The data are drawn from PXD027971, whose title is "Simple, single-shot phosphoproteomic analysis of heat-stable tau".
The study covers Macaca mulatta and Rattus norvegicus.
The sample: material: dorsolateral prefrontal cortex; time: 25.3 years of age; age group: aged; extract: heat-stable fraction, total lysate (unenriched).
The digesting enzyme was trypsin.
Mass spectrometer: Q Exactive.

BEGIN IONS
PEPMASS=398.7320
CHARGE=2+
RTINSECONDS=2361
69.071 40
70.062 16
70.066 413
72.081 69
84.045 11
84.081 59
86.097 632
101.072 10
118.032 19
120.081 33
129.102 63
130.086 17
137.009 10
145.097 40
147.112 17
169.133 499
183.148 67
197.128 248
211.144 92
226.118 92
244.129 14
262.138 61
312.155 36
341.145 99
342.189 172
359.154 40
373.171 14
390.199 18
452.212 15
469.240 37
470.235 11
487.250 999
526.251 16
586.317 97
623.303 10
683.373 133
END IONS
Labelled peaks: 147.112: y1, 262.138: y2, 390.199: y3, 487.250: y4, 244.129: y4(2+), 586.317: y5, 683.373: y6, 342.189: y6(2+), 211.144: b2, 129.102: y1-H2O, 130.086: y1-NH3, 373.171: y3-NH3, 469.240: y4-H2O, 183.148: a2, 169.133: int. PV-CO, 197.128: int. PV, 226.118: int. PQ, 341.145: int. PQD, 70.066: imm(P), 72.081: imm(V), 84.045: imm(Q-NH3), 84.081: imm(K-NH3), 86.097: imm(L/I), 101.072: imm(Q)
Proposed peptide: IPVPQDK 99%
PTMs: none | Formula: C36H61N9O11 | Precursor mass error: +0.5 ppm | Share of listed intensity explained: 93% | Cleavages seen: 6 of 6 | Organism: Macaca mulatta | Observed mass: 795.449 Da